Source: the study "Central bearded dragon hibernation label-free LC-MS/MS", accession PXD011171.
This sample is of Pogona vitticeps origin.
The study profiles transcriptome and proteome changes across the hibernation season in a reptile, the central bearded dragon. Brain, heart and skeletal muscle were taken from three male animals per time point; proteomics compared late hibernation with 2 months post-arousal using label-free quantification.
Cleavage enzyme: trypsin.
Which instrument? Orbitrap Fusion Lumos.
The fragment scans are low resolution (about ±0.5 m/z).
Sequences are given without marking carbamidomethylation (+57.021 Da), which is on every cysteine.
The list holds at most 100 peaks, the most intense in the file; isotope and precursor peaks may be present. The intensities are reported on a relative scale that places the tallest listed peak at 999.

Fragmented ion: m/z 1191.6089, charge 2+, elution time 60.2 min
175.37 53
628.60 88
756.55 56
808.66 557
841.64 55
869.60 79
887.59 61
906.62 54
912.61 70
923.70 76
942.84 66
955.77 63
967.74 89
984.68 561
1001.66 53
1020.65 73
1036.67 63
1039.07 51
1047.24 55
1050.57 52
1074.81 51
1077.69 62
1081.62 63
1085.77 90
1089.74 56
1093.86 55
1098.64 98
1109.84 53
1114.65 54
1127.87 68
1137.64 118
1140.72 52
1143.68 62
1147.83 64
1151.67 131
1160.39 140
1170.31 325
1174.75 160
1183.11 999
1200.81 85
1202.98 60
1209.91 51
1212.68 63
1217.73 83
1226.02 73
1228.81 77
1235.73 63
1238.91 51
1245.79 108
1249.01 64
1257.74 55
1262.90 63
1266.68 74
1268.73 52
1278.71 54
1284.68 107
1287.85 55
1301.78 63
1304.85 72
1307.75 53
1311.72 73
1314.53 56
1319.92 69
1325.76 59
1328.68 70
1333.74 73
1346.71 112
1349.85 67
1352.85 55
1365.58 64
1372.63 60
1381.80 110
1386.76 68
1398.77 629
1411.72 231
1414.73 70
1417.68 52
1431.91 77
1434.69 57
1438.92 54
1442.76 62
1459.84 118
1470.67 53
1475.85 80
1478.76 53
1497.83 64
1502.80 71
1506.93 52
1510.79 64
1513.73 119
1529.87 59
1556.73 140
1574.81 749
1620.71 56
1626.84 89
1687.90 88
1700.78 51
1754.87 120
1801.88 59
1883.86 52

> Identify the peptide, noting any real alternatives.
RLTQEQLDNFTLDINTAYAR - 99%

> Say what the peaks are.
808.66: y7
1036.67: y9
1137.64: y10
1284.68: y11
1398.77: y12
1513.73: y13
1626.84: y14
1754.87: y15
1883.86: y16
756.55: b6
869.60: b7
984.68: b8
1098.64: b9
1245.79: b10
1346.71: b11
1459.84: b12
1574.81: b13
1687.90: b14
1801.88: b15
1266.68: y11-H2O
1381.80: y12-NH3
1081.62: b9-NH3
1328.68: b11-H2O
1442.76: b12-NH3
1556.73: b13-H2O
1217.73: a10

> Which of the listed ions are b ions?
b6, b7, b8, b9, b10, b11, b12, b13, b14 and b15.

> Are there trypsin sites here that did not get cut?
1; cleavage was missed after R1.